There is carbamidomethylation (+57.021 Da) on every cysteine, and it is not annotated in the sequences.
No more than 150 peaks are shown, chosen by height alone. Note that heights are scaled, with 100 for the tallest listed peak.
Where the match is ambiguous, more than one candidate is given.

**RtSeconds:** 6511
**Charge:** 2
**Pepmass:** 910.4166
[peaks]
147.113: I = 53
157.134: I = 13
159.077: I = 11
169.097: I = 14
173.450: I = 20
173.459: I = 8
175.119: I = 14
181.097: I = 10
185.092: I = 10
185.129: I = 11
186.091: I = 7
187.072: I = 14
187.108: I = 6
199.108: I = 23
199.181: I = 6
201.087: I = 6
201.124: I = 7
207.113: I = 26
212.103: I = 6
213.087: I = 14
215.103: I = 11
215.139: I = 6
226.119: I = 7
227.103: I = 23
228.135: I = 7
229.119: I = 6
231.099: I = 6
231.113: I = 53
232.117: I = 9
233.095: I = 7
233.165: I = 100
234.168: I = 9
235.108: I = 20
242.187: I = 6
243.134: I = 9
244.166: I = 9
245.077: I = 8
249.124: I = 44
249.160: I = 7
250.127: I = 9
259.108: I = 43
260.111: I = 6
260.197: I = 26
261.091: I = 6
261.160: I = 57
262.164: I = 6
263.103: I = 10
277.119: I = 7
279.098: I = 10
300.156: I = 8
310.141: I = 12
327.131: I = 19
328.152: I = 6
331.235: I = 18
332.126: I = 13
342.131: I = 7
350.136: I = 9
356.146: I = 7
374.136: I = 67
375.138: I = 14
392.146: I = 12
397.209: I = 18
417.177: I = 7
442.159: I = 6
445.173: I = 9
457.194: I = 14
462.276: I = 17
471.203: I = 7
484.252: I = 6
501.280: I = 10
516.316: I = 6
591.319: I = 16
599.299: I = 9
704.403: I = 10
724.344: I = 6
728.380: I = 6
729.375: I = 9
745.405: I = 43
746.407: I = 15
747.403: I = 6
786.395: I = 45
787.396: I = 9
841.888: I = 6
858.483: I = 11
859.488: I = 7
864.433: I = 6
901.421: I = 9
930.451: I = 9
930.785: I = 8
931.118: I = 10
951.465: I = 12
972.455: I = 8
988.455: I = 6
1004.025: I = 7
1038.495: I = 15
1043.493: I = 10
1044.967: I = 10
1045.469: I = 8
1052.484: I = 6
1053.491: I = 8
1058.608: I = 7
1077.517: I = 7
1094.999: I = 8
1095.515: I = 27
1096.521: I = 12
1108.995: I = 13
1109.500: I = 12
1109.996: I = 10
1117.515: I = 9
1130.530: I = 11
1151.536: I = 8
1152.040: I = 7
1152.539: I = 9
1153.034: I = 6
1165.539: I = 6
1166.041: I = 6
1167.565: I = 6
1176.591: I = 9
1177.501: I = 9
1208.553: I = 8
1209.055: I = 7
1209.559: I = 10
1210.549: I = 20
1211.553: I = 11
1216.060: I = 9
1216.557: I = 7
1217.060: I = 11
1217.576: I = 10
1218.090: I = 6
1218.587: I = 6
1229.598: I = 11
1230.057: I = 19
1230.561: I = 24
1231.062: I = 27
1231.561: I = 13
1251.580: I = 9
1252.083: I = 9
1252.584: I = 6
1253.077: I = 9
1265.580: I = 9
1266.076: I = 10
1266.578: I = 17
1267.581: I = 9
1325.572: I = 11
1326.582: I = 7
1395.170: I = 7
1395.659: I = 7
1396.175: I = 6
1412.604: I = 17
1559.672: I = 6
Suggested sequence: FLFSDN[+0.9840]GSSCIEMALK, probability 0.99
Modifications: deamidation on N6 | Formula: C79H122N18O27S2 | Theoretical neutral mass: 1818.8168 Da | Backbone bonds with an ion: 14 of 15 | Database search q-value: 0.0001 | From protein: Adenosylmethionine-8-amino-7-oxononanoate aminotransferase (bioA, D5RA44) | Measured neutral mass: 1818.819 Da
Marked peaks:
- a2, 233.165
- b2, 261.160
- y1, 147.113
- y10, 1095.515
- y2, 260.197
- y11, 1210.549
- y3, 331.235
- y4, 462.276
- y13, 1412.604
- y5, 591.319
- y9, 1038.495
- int EMA, 332.126
- y8, 951.465
- y10 isotope, 1096.521
- y11 isotope, 1211.553
- y12, 1325.572
- y6, 704.403
- int FSD, 350.136
- a2 isotope, 234.168
- y12 isotope, 1326.582
- y10-18, 1077.517
- y2-18, 242.187
- b2 isotope, 262.164
- y14, 1559.672
- y7, 864.433

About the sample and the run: Material from Fusobacterium nucleatum subsp. nucleatum ATCC 23726 was analysed. Recorded for this sample: strain: ATCC 23726; material: cells; genome: NZ_CP028109.1. Digest: trypsin. Fragmentation was carried out by HCD, with Orbitrap Fusion as the instrument.